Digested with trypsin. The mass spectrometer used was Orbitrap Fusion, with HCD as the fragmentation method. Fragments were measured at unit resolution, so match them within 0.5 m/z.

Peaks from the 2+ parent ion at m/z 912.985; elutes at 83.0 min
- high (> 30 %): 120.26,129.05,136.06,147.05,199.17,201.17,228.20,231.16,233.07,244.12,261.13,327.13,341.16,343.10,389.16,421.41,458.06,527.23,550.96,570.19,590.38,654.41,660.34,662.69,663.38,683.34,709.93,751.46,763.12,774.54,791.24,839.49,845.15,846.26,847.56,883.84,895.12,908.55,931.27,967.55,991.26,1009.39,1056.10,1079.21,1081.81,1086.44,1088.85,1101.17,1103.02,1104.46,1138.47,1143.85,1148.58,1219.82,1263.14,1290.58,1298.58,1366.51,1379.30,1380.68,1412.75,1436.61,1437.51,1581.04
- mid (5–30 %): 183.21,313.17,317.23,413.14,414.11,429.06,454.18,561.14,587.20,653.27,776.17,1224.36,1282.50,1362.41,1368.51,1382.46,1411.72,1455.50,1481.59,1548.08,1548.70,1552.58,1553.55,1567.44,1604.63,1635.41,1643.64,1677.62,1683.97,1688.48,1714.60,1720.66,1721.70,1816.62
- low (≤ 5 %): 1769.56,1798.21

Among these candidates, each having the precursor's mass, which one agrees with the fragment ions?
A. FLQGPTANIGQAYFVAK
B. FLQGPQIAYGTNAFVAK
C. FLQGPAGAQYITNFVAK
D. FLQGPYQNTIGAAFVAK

(D)
b and y ion matches: 10 for A, 10 for B, 9 for C and 14 for D.

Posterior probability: 99%
What each peak is: 129.05 y1-H2O, 136.06 Y immonium, 147.05 y1, 233.07 a2, 261.13 b2, 317.23 y3, 389.16 b3, 429.06 b4-NH3, 663.38 y7, 839.49 y16^2, 1282.50 y12, 1290.58 b12, 1436.61 y14